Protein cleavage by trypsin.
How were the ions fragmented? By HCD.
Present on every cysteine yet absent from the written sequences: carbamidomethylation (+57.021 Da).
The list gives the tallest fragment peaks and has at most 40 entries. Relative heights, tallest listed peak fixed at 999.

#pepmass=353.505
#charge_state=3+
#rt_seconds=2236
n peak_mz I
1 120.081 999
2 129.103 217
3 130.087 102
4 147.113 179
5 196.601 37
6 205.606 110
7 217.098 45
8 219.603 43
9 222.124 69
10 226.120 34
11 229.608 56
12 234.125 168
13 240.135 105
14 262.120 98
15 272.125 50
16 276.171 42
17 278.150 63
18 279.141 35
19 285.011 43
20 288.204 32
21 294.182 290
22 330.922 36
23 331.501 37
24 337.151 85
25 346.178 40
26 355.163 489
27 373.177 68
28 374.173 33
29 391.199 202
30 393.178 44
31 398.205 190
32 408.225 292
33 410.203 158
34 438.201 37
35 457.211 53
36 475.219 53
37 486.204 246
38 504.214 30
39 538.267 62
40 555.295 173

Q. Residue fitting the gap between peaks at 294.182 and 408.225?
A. The interval measures 114.043 and matches asparagine (N), residue mass 114.043.

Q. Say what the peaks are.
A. y1+ +K = 147.113; y2+ +F = 294.182; y3+ +N = 408.225; y4+ +F = 555.295; y4++ = 278.150; b3+ +EKD = 373.177; b4+ +M = 504.214; y1-H2O+ = 129.103; y1-NH3+ = 130.087; y2-H2O+ = 276.171; y3-NH3+ = 391.199; y4-NH3+ = 538.267; b2-H2O+ = 240.135; b3-H2O+ = 355.163; b4-H2O+ = 486.204; int. FN-CO = 234.125; int. FN = 262.120; F immonium = 120.081

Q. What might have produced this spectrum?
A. EKDMFNFK, probability 99%

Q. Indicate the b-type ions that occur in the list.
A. b3 and b4.

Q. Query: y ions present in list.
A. y1, y2, y3 and y4.

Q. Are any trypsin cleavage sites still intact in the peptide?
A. Yes: after K2 (1 in all).